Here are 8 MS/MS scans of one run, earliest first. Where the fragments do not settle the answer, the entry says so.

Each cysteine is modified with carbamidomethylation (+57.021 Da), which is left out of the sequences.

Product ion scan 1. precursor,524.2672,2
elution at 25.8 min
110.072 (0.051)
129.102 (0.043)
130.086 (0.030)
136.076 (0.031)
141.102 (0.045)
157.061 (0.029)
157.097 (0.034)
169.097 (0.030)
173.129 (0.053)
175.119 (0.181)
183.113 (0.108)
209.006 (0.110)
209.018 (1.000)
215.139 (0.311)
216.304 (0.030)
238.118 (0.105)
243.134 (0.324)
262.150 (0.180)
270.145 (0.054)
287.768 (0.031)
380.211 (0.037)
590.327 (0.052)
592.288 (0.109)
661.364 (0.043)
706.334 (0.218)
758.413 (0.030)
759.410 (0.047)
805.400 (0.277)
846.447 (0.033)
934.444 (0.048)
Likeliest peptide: LEVNSQAMR, 95%
Formula: C42H74N14O15S
Explained intensity: 40%
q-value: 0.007
Annotation: [(175.119, "y1"), (592.288, "y5"), (706.334, "y6"), (805.400, "y7"), (934.444, "y8"), (243.134, "b2"), (215.139, "a2")]

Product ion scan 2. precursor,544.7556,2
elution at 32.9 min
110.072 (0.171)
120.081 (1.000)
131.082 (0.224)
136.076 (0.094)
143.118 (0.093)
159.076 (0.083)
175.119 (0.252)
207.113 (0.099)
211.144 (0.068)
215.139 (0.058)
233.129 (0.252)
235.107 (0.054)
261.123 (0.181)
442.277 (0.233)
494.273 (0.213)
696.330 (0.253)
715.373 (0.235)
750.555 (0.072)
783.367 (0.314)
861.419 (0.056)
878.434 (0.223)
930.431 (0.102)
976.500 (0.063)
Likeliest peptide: SAFSSDTAFR, 95%
Formula: C47H69N13O17
Explained intensity: 59%
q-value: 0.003
Annotation: [(175.119, "y1"), (494.273, "y4"), (696.330, "y6"), (783.367, "y7"), (930.431, "y8"), (159.076, "b2"), (131.082, "a2"), (207.113, "FS-28 internal"), (235.107, "FS internal"), (120.081, "imm F")]

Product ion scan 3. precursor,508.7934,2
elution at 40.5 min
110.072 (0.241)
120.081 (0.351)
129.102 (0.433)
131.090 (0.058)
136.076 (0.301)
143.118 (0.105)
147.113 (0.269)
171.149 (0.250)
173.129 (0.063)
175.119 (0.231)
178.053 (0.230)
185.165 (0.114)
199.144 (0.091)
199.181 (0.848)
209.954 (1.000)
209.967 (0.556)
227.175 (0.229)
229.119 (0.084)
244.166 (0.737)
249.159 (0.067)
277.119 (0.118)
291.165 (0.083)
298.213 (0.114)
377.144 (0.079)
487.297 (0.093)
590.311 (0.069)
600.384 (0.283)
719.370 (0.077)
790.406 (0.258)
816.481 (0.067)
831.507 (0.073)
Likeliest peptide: LIAVNFDPK, 65%
Annotation: [(147.113, "y1"), (244.166, "y2"), (719.370, "y6"), (790.406, "y7"), (227.175, "b2"), (298.213, "b3"), (129.102, "y1-18"), (199.181, "a2"), (377.144, "NFD internal"), (120.081, "imm F")]

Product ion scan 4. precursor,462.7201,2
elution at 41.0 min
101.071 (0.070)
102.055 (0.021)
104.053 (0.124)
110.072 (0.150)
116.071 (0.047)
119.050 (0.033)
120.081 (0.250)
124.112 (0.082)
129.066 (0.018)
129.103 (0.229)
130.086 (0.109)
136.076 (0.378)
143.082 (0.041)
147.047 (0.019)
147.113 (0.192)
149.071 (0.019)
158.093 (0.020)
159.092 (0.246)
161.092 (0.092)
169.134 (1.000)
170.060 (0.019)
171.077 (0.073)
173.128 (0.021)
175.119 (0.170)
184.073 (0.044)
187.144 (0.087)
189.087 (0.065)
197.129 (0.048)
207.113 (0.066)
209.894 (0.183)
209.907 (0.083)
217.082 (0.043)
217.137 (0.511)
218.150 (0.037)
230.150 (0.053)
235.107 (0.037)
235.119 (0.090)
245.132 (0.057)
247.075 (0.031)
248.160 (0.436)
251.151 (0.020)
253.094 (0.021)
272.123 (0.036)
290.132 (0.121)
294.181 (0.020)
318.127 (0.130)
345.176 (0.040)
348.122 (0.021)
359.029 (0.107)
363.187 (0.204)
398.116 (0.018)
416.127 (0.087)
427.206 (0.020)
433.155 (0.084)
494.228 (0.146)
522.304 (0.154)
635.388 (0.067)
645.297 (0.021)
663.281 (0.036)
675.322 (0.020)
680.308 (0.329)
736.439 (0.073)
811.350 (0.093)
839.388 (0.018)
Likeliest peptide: (ac)-SSTDTPFK, 65%
Annotation: [(147.113, "y1"), (294.181, "y2"), (217.082, "b2"), (318.127, "b3"), (433.155, "b4"), (129.103, "y1-18"), (130.086, "y1-17"), (102.055, "a1"), (189.087, "a2"), (290.132, "a3"), (120.081, "imm F")]

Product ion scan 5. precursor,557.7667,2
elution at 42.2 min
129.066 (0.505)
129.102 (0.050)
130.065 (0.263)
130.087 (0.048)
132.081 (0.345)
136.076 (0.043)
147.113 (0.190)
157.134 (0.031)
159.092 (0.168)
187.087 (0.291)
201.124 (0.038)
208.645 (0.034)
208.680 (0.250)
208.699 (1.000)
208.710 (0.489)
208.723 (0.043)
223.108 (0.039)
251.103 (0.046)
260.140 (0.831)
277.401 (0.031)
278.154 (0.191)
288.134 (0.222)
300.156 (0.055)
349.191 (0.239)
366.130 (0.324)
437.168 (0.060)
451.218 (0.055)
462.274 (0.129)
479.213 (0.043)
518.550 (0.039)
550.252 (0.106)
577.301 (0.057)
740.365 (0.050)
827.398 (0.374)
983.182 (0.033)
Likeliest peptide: no reliable match

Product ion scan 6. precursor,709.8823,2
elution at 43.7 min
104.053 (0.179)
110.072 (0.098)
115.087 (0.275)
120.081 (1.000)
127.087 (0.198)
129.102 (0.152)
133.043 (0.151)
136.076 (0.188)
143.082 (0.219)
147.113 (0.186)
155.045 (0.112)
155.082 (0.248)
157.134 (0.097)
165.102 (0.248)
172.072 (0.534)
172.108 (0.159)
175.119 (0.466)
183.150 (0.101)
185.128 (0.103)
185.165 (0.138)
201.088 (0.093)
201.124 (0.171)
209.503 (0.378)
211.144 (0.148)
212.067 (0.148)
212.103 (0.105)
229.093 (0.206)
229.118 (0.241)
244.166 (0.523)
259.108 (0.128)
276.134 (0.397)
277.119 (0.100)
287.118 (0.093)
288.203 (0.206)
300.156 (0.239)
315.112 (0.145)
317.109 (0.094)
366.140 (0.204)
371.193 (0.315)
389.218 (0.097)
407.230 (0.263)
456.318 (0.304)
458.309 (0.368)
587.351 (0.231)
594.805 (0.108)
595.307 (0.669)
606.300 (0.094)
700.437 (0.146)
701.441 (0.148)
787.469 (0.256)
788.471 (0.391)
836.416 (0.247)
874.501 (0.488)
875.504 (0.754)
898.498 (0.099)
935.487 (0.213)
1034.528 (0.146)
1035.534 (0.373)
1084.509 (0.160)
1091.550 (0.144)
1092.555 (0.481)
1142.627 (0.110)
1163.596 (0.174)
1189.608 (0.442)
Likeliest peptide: unidentified

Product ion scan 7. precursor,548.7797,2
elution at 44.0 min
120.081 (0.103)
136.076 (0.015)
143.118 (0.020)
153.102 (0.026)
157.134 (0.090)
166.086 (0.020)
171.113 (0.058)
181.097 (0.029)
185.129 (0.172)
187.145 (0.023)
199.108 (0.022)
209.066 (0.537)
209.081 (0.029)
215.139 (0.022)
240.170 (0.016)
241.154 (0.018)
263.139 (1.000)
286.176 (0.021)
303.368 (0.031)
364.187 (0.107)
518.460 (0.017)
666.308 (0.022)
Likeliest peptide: unassigned

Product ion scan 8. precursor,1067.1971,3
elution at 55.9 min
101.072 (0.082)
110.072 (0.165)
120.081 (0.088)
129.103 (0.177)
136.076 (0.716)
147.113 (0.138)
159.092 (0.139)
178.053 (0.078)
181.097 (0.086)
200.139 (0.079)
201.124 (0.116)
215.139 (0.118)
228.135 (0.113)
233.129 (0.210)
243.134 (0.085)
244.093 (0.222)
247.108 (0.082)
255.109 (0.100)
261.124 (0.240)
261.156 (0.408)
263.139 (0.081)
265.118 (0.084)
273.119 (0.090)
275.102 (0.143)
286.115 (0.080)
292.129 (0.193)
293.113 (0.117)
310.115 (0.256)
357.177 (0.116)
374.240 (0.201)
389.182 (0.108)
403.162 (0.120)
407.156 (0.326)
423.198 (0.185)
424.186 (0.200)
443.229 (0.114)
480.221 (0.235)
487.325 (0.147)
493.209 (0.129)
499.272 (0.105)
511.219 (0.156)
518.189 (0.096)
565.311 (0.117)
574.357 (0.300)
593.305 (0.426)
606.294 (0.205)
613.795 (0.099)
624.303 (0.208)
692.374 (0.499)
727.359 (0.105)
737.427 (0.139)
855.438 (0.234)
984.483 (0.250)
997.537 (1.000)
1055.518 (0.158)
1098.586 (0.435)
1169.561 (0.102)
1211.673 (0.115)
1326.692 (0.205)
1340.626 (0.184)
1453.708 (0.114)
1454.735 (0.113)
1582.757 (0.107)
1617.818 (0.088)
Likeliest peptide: unknown

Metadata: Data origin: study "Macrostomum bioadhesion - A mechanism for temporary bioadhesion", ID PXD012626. The sample material stems from Macrostomum lignano. The sample: strain: DV1; material: tail tissue; extract: deglycosylated. The peptides come from proteins digested with trypsin. Instrument: Q Exactive, HCD.